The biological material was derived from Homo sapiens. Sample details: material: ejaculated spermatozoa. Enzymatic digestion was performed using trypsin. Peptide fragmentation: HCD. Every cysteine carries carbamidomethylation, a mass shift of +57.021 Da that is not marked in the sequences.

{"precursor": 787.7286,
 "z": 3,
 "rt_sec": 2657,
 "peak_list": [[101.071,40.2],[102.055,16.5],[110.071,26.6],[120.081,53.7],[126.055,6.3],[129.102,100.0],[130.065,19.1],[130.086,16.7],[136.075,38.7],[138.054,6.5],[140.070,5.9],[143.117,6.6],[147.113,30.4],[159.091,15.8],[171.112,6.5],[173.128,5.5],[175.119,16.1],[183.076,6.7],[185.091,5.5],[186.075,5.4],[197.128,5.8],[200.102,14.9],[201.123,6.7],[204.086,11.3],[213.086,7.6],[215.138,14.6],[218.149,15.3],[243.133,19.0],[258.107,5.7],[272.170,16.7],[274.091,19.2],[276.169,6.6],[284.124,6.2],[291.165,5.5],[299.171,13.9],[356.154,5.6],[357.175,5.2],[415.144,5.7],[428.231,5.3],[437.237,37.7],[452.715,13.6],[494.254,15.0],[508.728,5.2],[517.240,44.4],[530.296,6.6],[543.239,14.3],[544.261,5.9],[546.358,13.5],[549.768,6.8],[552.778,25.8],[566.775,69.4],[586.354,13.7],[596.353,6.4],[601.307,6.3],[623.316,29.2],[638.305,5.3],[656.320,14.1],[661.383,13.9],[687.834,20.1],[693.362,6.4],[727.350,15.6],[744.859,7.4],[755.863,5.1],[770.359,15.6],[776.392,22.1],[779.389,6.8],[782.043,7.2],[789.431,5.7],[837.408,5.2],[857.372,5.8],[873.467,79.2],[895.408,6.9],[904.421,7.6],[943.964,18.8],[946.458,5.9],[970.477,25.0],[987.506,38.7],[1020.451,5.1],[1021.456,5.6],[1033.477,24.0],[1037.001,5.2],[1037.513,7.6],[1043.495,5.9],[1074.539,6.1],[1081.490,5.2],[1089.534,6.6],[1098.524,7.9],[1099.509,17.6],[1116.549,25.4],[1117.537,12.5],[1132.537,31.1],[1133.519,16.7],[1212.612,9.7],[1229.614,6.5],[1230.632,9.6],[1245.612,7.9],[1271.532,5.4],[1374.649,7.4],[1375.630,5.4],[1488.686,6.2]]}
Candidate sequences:
- FKESHFQEVLENPDDSKLAK | confident
Mods: none
Formula: C105H161N27O35
Calculated monoisotopic mass: 2360.1648 Da
Mass error: -0.4 ppm
Matched intensity: 66%
Backbone bonds with an ion: 11 of 19
Protein match: Coiled-coil domain-containing protein 136 (CCDC136, Q96JN2)
Position in protein: 649-668
Species: Homo sapiens
Order not shown by the fragments: F1-K2, E3-Q7, P13-D14, S16-L18
Interpreted peaks:
101.07	imm. Q
102.06	imm. E
110.07	imm. H
120.08	imm. F
129.10	y1-H2O
130.09	y1-NH3
147.11	y1
185.09	int(PD-CO)
201.12	y2-NH3
213.09	int(PD)
215.14	int(LE-CO)
218.15	y2
243.13	int(LE)
258.11	int(QE)
276.17	b2
357.18	int(QEV)
415.14	int(PDDS)
428.23	y8-H2O²⁺
437.24	y8²⁺
452.72	b7²⁺
494.25	y9²⁺
508.73	b8-NH3²⁺
517.24	b8²⁺
543.24	int(PDDSK)
546.36	y5
549.77	y10-H2O²⁺
566.78	b9²⁺
623.32	b10²⁺
656.32	int(PDDSKL)
661.38	y6
687.83	b11²⁺
744.86	b12²⁺
782.04	precursor-NH3³⁺
873.47	y8
904.42	b7
970.48	y9-NH3
987.51	y9
1033.48	b8
1043.50	y18²⁺
1098.52	y10-H2O
1099.51	y10-NH3
1116.55	y10
1132.54	b9
1212.61	y11-NH3
1229.61	y11
1245.61	b10
1374.65	b11
1488.69	b12